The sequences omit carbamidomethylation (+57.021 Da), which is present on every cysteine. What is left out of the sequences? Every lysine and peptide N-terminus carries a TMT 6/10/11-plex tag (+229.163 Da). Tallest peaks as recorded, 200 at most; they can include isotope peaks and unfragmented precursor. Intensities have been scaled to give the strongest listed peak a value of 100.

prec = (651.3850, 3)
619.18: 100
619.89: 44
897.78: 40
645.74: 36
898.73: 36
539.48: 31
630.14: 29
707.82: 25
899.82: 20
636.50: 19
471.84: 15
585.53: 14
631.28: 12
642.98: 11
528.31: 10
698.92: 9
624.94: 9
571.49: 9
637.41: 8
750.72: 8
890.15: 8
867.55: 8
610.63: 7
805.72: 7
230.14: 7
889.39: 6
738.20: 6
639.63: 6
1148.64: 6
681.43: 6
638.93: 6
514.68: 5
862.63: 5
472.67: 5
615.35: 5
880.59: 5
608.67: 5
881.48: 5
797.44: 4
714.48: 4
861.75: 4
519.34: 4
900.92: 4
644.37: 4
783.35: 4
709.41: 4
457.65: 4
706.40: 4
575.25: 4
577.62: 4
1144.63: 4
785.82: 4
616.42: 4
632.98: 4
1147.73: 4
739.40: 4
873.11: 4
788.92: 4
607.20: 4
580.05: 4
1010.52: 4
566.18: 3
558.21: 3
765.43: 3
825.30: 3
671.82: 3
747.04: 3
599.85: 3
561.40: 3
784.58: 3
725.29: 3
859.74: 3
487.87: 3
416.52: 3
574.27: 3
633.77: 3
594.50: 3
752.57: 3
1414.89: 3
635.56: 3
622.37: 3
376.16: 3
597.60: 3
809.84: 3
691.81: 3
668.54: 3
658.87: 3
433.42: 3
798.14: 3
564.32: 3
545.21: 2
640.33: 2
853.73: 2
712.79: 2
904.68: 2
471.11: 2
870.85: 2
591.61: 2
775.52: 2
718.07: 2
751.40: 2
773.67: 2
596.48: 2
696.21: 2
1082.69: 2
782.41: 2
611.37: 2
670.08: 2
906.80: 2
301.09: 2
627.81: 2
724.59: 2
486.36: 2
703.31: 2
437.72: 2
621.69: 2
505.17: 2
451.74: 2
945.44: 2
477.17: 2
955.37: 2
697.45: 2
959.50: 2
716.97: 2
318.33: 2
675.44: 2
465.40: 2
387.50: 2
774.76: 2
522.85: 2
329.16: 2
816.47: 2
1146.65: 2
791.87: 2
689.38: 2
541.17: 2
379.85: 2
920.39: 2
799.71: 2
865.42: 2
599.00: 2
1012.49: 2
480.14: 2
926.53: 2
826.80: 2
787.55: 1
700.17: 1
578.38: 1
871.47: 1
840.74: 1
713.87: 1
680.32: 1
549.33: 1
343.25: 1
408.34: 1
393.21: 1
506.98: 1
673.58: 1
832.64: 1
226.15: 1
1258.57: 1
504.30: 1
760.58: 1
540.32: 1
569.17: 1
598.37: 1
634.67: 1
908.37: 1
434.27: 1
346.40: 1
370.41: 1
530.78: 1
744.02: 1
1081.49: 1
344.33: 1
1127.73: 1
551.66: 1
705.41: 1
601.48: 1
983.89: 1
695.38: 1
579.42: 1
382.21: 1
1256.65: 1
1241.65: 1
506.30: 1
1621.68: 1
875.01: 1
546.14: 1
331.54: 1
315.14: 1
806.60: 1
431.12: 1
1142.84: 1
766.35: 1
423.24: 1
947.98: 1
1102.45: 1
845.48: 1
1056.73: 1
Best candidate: LKNQLNEDYK
Estimated confidence: 0.95
Molecular formula: C79[13C]12H149N18[15N]3O25
Error: -0.8 ppm
Matched intensity: 23%
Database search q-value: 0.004
Precursor neutral mass: 1951.133 Da
Order taken from the database: L1-Q4, E7-D8
Explained peaks: 376.16 (y1) | 539.48 (y2) | 783.35 (y4) | 897.78 (y5) | 1010.52 (y6) | 471.84 (b4²⁺) | 528.31 (b5²⁺) | 585.53 (b6²⁺) | 707.82 (b8²⁺) | 636.50 (y3-H2O) | 765.43 (y4-H2O) | 645.74 (prec-H2O³⁺) | 540.32 (y2 isotope) | 637.41 (y3-H2O isotope) | 766.35 (y4-H2O isotope)

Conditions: The sample comes from Homo sapiens. Sample details: fraction: 18. The proteins had been digested by trypsin. For these measurements the instrument was Orbitrap Fusion Lumos and fragmentation was done by CID. Expect fragment mass errors of up to 0.5 m/z.